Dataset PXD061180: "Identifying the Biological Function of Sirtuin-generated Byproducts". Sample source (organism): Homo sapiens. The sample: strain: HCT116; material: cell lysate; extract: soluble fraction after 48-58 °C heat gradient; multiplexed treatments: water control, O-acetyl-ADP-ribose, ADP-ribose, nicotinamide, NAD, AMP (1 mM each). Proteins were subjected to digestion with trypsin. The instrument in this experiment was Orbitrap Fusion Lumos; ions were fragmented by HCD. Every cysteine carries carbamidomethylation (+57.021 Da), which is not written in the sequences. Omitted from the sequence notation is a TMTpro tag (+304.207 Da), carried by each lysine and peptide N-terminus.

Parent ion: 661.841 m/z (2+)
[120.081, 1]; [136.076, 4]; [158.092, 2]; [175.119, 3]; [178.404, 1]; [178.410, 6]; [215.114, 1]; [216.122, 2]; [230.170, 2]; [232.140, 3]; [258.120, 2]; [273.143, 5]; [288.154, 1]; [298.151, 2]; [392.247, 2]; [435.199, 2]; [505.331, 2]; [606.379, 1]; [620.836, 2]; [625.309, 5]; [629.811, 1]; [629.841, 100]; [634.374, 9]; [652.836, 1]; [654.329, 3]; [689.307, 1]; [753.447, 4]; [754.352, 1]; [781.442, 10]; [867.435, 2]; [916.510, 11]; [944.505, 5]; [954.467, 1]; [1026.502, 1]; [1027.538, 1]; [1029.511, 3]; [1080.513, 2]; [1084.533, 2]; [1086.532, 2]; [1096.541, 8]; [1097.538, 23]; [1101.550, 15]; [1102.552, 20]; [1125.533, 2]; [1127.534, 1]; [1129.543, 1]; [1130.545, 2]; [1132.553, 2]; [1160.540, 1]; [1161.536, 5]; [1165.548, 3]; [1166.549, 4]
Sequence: SLEFYM(ox)GR (prob. 0.99)
Calculated monoisotopic mass: 1321.6661 Da | Intensity explained: 57% | Bond coverage: 7 of 7 | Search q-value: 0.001 | Measured neutral mass: 1321.667 Da | Specificity: one end was not made by the enzyme | Stretches of unproven order: none
Ions assigned:
[120.081, 1] = F immonium; [136.076, 4] = Y immonium; [158.092, 2] = y(1)-NH3; [175.119, 3] = y(1); [178.404, 1] = none; [178.410, 6] = none; [215.114, 1] = y(2)-NH3; [216.122, 2] = none; [230.170, 2] = none; [232.140, 3] = y(2); [258.120, 2] = none; [273.143, 5] = none; [288.154, 1] = none; [298.151, 2] = none; [392.247, 2] = b(1); [435.199, 2] = none; [505.331, 2] = b(2); [606.379, 1] = a(3); [620.836, 2] = none; [625.309, 5] = y(5)-CH4SO; [629.811, 1] = none; [629.841, 100] = p-CH4SO^2; [634.374, 9] = b(3); [652.836, 1] = p-H2O^2; [654.329, 3] = none; [689.307, 1] = y(5); [753.447, 4] = a(4); [754.352, 1] = y(6)-CH4SO; [781.442, 10] = b(4); [867.435, 2] = y(7)-CH4SO; [916.510, 11] = a(5); [944.505, 5] = b(5); [954.467, 1] = none; [1026.502, 1] = none; [1027.538, 1] = b(6)-CH4SO; [1029.511, 3] = none; [1080.513, 2] = none; [1084.533, 2] = none; [1086.532, 2] = none; [1096.541, 8] = none; [1097.538, 23] = none; [1101.550, 15] = none; [1102.552, 20] = none; [1125.533, 2] = none; [1127.534, 1] = none; [1129.543, 1] = none; [1130.545, 2] = b(7)-H2O; [1132.553, 2] = none; [1160.540, 1] = none; [1161.536, 5] = none; [1165.548, 3] = none; [1166.549, 4] = none